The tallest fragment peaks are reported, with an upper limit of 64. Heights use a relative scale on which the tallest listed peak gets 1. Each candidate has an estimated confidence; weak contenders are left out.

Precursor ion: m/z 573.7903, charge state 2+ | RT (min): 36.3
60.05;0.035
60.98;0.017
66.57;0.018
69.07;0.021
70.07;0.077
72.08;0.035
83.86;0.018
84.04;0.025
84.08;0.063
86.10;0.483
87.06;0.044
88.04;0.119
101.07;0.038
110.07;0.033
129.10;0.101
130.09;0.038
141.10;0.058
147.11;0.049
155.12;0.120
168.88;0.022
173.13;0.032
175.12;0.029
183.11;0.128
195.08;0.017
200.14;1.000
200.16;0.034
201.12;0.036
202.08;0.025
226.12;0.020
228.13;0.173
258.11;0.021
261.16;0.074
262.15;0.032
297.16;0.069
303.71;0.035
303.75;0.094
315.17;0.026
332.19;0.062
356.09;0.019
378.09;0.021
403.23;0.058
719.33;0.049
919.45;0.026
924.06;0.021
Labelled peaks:
y1 +K: 147.11
y2 +N: 261.16
y3 +A: 332.19
y4 +A: 403.23
y7 +SND: 719.33
y9 +SL: 919.45
b2 +NI: 228.13
b3 +S: 315.17
y1-H2O: 129.10
y1-NH3: 130.09
b3-H2O: 297.16
a1: 87.06
a2: 200.14
int. IS-CO: 173.13
int. IS-H2O: 183.11
int. IS: 201.12
int. SN: 202.08
int. DAA: 258.11
Imm-S: 60.05
Imm-K-NH3: 84.08
Imm-L/I: 86.10
Imm-D: 88.04
Leading candidate: NISLSNDAANK [0.99]
Error: -1.4 ppm
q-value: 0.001
Precursor neutral mass: 1145.566 Da
Peptide ends: one end was not made by the enzyme

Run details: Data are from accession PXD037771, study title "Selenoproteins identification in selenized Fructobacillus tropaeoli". Source species: Fructobacillus tropaeoli. The sample: strain: CRL 2034; material: cell-free extract; medium: MRSf; time: 24 h growth; extract: size-exclusion chromatography selenium peak fraction, trypsin digest. Digestion: trypsin. MS2 spectra: HCD, acquired on Q Exactive HF.